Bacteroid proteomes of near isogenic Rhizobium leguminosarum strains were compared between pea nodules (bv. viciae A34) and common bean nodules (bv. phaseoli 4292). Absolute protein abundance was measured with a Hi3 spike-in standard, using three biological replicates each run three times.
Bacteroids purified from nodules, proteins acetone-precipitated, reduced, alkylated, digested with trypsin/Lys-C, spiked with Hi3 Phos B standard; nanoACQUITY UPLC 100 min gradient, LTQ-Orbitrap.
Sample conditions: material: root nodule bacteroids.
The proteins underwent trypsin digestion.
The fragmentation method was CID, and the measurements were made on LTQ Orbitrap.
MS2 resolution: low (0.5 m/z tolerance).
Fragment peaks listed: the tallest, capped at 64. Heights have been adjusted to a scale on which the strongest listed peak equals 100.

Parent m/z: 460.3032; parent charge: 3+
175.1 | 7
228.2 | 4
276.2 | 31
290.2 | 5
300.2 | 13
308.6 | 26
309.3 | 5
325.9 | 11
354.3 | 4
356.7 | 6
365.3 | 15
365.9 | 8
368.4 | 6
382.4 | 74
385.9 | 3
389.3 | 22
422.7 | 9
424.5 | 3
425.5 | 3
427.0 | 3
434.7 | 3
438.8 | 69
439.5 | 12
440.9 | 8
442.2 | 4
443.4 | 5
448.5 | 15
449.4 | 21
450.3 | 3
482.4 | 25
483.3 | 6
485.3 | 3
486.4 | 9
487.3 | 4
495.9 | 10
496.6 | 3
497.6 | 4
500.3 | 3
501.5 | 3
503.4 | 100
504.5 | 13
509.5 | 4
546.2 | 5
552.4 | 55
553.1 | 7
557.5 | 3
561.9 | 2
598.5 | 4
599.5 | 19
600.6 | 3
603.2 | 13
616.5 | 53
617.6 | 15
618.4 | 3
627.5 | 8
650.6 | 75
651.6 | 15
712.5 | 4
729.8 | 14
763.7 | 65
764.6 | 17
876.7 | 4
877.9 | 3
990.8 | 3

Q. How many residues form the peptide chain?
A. Its length is 12 residues.

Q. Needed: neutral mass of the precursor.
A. 1377.888 Da, from (m/z − 1.00728) × 3.

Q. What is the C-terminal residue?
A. R = arginine.

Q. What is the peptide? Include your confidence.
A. RLLVPAIINLTR
Confidence: 0.99
Other possibilities: none in contention

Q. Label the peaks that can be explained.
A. 276.2 is y2, 325.9 is b6++, 365.3 is y6++ or b3-H2O, 382.4 is b7++, 389.3 is y3, 438.8 is b8++, 449.4 is y8++, 482.4 is b4, 483.3 is b4 isotope, 485.3 is y4-H2O, 486.4 is y4-NH3, 487.3 is y4-NH3 isotope, 495.9 is b9++, 503.4 is y4, 504.5 is y4 isotope, 552.4 is b10++, 598.5 is y5-H2O, 599.5 is y5-NH3, 600.6 is y5-NH3 isotope, 603.2 is b11++ or y11-H2O++, 616.5 is y5, 617.6 is y5 isotope, 650.6 is b6, 651.6 is b6 isotope, 712.5 is y6-NH3, 763.7 is b7, 764.6 is b7 isotope, 876.7 is b8, 990.8 is b9

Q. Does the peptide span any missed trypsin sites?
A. 1 skipped, after R1.